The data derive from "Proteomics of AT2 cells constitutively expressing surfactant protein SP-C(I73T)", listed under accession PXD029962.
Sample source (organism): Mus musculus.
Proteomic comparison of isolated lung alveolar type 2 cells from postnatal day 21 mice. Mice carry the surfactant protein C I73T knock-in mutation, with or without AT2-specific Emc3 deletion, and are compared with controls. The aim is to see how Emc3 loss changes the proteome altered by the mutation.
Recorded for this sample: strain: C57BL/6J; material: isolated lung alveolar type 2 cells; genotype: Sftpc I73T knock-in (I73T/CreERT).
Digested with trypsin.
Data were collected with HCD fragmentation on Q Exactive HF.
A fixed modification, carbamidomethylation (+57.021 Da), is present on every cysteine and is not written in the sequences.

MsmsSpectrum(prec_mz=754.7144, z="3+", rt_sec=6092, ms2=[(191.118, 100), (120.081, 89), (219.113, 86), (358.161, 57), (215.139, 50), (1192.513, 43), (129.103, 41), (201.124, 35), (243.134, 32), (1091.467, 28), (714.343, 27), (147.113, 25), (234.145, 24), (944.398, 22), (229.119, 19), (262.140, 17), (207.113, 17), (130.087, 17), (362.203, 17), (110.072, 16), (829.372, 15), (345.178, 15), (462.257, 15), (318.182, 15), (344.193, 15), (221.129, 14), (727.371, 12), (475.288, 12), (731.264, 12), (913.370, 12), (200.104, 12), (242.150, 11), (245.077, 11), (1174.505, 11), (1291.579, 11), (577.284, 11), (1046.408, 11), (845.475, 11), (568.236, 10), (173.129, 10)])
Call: LEDLLQDSMDEKEQLIQSK
Estimated confidence: good
Modifications: none
Formula: C95H160N24O37S
Precursor mass error: +5.2 ppm
Explained intensity: 33%
Backbone bonds with an ion: 7 of 18
Protein's organism: Mus musculus
Observed mass: 2261.121 Da
Interpreted peaks: 147.113 [y1], 234.145 [y2], 362.203 [y3], 475.288 [y4], 845.475 [y7], 243.134 [b2], 358.161 [b3], 129.103 [y1-H2O], 130.087 [y1-NH3], 344.193 [y3-H2O], 345.178 [y3-NH3], 829.372 [b14-NH3++], 215.139 [a2]